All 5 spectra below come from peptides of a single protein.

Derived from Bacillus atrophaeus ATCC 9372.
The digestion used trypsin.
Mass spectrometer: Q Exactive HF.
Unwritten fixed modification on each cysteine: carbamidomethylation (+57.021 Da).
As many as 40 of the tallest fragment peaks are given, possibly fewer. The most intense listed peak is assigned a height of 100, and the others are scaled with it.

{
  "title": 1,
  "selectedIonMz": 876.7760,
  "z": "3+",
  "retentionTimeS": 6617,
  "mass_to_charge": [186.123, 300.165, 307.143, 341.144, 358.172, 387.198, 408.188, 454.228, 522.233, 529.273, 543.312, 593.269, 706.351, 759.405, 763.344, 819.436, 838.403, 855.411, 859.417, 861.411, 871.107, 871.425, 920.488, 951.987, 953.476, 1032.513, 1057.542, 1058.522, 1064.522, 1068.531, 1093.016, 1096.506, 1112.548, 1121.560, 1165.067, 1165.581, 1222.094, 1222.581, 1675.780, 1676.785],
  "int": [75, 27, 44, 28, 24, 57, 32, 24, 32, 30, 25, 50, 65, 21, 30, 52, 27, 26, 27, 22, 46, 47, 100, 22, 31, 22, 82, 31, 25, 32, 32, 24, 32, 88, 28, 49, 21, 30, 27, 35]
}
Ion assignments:
186.123 b2
300.165 b3
307.143 y2
341.144 int PEN
387.198 b4
408.188 y3
454.228 int PENL
522.233 y4
529.273 y9^2
593.269 y5
706.351 y6
819.436 y7
838.403 y14^2
871.107 precursor-17^3
920.488 y8
953.476 b17-17^2
1057.542 y9
1064.522 y18-17^2
1068.531 b10
1112.548 y19-18^2
1121.560 y19^2
1165.067 y20^2
1222.094 y21^2
1675.780 y14
1676.785 y14 13C
Leading candidate: GKNSPENLIDQDFLHTILANTCK - 99%

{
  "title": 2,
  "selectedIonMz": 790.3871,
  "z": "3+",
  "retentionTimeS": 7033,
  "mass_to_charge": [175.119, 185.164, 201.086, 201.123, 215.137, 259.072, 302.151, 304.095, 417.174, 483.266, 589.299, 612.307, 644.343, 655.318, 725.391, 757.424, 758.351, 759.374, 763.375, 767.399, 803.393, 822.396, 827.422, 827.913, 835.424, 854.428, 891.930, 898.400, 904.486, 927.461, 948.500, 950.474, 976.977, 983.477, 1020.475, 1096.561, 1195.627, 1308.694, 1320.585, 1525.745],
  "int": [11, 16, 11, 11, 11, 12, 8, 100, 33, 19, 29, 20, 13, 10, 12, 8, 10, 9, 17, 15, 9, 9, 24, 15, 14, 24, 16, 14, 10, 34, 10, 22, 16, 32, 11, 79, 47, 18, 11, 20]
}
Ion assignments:
201.086 int AE
302.151 int GML
304.095 b3
417.174 b4
483.266 y4
612.307 y5
725.391 y6
763.375 y13^2
827.422 y15^2
854.428 y7
891.930 y16^2
927.461 y17^2
976.977 y18^2
983.477 y8
1096.561 y9
1195.627 y10
1308.694 y11
1525.745 y13
Leading candidate: DGMLVAEGAGCLVLEELEHAQK - 99%

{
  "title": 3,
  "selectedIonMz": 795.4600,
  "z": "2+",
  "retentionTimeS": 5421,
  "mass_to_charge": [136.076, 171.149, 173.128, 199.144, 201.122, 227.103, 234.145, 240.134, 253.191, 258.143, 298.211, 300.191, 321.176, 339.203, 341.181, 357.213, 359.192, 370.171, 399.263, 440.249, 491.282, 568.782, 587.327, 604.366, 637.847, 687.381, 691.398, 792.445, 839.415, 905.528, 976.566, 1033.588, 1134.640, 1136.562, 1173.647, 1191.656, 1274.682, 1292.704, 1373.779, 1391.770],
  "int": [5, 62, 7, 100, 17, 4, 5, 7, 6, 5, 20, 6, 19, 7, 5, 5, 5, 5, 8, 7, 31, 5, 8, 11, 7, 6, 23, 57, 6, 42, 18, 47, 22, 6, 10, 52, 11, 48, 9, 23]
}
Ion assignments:
171.149 a2
173.128 int VT-28
199.144 b2
201.122 int VT
234.145 y2
240.134 int VTG-18
258.143 int VTG
298.211 b3
300.191 int VVT
321.176 y3
357.213 int VVTG
359.192 int VTGT
399.263 b4
491.282 y5
587.327 y13-18^2
604.366 y6
637.847 y14-18^2
687.381 y15-18^2
691.398 y7
792.445 y8
905.528 y9
976.566 y10
1033.588 y11
1134.640 y12
1173.647 y13-18
1191.656 y13
1274.682 y14-18
1292.704 y14
1391.770 y15
Leading candidate: VVVTGTGAITSIGLSSK - 99%

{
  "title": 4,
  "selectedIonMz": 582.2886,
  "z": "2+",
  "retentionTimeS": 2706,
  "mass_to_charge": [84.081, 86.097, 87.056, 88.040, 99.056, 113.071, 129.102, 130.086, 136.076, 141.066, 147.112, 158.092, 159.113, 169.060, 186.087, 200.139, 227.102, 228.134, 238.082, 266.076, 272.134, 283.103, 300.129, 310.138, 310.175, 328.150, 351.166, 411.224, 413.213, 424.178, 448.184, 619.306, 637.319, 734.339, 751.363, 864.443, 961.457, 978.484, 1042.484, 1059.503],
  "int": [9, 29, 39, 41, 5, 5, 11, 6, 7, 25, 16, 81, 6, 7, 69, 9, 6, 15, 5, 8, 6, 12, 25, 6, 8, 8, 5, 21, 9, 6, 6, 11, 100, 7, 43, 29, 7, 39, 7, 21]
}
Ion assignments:
84.081 immonium K-17
86.097 immonium L/I
87.056 a1
129.102 y1-18
130.086 y1-17
136.076 immonium Y
147.112 y1
158.092 a2
169.060 b2-17
186.087 b2
200.139 int NL-28
227.102 int PE
228.134 int NL
272.134 a3
283.103 b3-17
300.129 b3
310.138 int PET-18
310.175 y2
328.150 int PET
411.224 y3
413.213 b4
619.306 y5-18
637.319 y5
734.339 y6-17
751.363 y6
864.443 y7
961.457 y8-17
978.484 y8
Leading candidate: NANLNPETYK - 99%

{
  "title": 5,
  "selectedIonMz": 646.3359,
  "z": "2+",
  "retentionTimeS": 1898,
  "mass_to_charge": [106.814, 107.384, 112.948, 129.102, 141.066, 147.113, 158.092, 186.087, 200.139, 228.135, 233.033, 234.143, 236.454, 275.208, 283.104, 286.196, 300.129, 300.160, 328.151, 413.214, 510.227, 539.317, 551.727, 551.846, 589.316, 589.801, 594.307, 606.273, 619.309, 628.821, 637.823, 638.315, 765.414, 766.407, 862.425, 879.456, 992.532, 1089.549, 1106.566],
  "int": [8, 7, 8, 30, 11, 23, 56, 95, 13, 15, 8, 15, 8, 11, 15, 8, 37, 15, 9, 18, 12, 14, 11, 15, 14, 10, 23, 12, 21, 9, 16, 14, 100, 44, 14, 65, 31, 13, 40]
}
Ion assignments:
129.102 y1-18
147.113 y1
158.092 a2
186.087 b2
200.139 int NL-28
228.135 int NL
275.208 y2
283.104 b3-17
300.129 b3
328.151 int PET
413.214 b4
510.227 b5-17
539.317 y4
589.316 y10^2
619.309 int PETYK
637.823 precursor-17^2
765.414 y6
862.425 y7-17
879.456 y7
992.532 y8
1089.549 y9-17
Leading candidate: NANLNPETYKK - 99%

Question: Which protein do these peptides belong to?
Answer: 3-oxoacyl-(Acyl-carrier-protein) synthase 2 (BATR1942_00925, A0ABM5LTI8).

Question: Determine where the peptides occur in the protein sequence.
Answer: VVVTGTGAITSIGLSSK (4-20), NANLNPETYK (86-95), NANLNPETYKK (86-96), GKNSPENLIDQDFLHTILANTCK (120-142), DGMLVAEGAGCLVLEELEHAQK (214-235).

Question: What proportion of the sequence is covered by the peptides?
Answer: The sequence coverage is 73 of 399 residues, equal to 18%.